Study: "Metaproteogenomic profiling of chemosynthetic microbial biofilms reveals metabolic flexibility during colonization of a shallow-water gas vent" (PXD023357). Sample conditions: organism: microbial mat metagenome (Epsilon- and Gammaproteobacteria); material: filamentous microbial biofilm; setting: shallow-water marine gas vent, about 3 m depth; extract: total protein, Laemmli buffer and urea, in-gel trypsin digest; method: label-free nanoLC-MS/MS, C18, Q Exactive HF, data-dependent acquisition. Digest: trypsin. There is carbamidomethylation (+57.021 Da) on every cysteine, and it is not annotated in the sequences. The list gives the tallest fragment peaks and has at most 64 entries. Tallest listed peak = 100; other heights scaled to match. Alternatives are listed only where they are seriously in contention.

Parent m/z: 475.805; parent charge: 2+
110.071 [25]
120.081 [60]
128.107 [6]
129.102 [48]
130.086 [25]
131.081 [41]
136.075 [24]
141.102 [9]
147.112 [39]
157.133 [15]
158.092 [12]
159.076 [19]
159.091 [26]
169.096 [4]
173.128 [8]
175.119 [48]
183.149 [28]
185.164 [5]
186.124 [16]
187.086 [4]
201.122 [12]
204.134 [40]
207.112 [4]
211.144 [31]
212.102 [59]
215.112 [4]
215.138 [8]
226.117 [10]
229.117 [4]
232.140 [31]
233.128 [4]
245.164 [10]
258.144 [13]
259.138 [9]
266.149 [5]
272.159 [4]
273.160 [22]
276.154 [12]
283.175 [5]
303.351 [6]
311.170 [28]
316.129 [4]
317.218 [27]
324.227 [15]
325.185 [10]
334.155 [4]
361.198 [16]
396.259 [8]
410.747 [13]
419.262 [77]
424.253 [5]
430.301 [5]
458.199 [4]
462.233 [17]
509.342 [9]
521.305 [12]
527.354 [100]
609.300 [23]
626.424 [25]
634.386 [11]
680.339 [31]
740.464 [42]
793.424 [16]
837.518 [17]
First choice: LPNVPLVAK (99%)
Modifications: none
Molecular formula: C45H79N11O11
Share of listed intensity explained: 44%
Backbone bonds with an ion: 7 of 8
Measured neutral mass: 949.595 Da
Stretches of unproven order: V7-A8
Annotation: 527.354 -> y5, 419.262 -> y8++, 129.102 -> y1-H2O, 740.464 -> y7, 147.112 -> y1, 211.144 -> b2, 311.170 -> internal PNV, 183.149 -> a2, 317.218 -> y3, 626.424 -> y6, 130.086 -> y1-NH3, 837.518 -> y8, 410.747 -> y8-NH3++, 521.305 -> b5, 201.122 -> y2-NH3, 634.386 -> b6, 325.185 -> b3, 396.259 -> a4, 424.253 -> b4, 430.301 -> y4
Likely co-fragmented peptide: SALAFWEK/2 at m/z 476.25, with 159.076 -> b2, 272.159 -> b3, 276.154 -> y2, 462.233 -> y3, 609.300 -> y4, 680.339 -> y5, 793.424 -> y6